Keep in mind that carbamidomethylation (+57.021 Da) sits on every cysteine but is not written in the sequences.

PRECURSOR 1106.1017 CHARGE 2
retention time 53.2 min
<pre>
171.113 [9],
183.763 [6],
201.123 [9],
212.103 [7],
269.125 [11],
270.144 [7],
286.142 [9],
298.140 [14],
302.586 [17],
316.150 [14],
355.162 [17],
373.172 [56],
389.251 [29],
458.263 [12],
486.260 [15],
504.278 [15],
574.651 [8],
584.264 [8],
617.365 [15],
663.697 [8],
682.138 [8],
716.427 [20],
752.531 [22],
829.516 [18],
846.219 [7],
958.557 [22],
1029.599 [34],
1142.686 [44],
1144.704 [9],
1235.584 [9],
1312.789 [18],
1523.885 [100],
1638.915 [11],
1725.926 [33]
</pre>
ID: DSLGISDPNGILAEIVIDTIR, very strong
Modifications: none | Calculated mass: 2210.1794 Da | Precursor error: +4.3 ppm | Bonds covered: 14 of 20 | Observed mass: 2210.189 Da
Labelled peaks:
171.113,internal-LG
201.123,internal-SL
212.103,internal-PN
269.125,internal-PNG
298.140,b3-18
316.150,b3
355.162,b4-18
373.172,b4
389.251,y3
458.263,a5
486.260,b5
504.278,y4
617.365,y5
716.427,y6
829.516,y7
958.557,y8
1029.599,y9
1142.686,y10
1312.789,y12
1523.885,y14
1638.915,y15
1725.926,y16

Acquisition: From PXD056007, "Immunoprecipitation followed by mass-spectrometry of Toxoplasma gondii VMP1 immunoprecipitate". The biological source of the sample is Toxoplasma gondii RH. Sample conditions: strain: RH TIR1; material: tachyzoites grown in human foreskin fibroblasts; genotype: VMP1 auxin-inducible degron, HA-tagged; treatment: no auxin (IAA); time: 48 h post-infection; extract: anti-HA immunoprecipitate. For digestion, trypsin was used. Recorded with HCD fragmentation (instrument: Q Exactive HF).